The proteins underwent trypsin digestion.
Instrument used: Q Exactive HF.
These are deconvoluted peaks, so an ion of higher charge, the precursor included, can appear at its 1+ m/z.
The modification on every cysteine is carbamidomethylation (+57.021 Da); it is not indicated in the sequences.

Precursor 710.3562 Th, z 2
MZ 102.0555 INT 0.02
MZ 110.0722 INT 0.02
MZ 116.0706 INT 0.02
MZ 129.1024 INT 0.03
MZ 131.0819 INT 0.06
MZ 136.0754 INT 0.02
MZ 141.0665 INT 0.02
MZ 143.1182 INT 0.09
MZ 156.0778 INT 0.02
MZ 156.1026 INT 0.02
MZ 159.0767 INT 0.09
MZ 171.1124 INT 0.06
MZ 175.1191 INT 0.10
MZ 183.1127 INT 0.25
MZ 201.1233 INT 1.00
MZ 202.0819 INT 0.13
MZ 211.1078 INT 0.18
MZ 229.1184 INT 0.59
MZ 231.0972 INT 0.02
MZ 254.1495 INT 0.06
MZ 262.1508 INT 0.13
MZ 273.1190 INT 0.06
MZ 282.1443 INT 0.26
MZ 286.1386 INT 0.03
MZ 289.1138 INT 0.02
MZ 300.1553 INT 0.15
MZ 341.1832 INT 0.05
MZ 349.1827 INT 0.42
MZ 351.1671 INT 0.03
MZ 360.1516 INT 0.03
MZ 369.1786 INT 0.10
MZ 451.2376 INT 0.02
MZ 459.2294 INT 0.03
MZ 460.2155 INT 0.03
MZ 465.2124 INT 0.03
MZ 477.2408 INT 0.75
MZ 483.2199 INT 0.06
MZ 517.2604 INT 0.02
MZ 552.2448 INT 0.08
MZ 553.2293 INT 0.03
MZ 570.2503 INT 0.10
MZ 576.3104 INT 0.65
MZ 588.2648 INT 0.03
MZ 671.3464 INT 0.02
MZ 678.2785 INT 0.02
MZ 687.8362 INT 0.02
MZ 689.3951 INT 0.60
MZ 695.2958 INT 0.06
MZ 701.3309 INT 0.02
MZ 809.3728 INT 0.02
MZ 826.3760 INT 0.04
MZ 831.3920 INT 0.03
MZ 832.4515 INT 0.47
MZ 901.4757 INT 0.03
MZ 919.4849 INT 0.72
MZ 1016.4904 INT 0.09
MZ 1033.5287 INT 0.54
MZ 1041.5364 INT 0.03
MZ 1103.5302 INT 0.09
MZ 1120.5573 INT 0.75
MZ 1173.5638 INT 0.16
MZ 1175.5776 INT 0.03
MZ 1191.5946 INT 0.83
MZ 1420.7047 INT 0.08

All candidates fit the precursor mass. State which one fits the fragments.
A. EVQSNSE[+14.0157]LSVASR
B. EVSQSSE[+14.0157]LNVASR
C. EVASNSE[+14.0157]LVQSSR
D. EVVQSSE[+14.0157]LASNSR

It is C, EVASNSE[+14.0157]LVQSSR.

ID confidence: fairly high
Ions assigned:
a1 102.0555
AS-CO internal 131.0819
AS-H2O internal 141.0665
VA-CO internal 143.1182
AS internal 159.0767
VA internal 171.1124
y1 175.1191
a2 201.1233
SN internal 202.0819
b2-H2O 211.1078
b2 229.1184
SE[+14.0157] internal 231.0972
y2 262.1508
ASN internal 273.1190
b3-H2O 282.1443
SNS internal 289.1138
b3 300.1553
y3 349.1827
ASNS internal 360.1516
b4-H2O 369.1786
y8-H2O++ 451.2376
y4-H2O 459.2294
y4-NH3 460.2155
y4 477.2408
b5-H2O 483.2199
b6-H2O 570.2503
y5 576.3104
b6 588.2648
y6 689.3951
y7 832.4515
y8-H2O 901.4757
y8 919.4849
y9 1033.5287
y10-NH3 1103.5302
y10 1120.5573
y11 1191.5946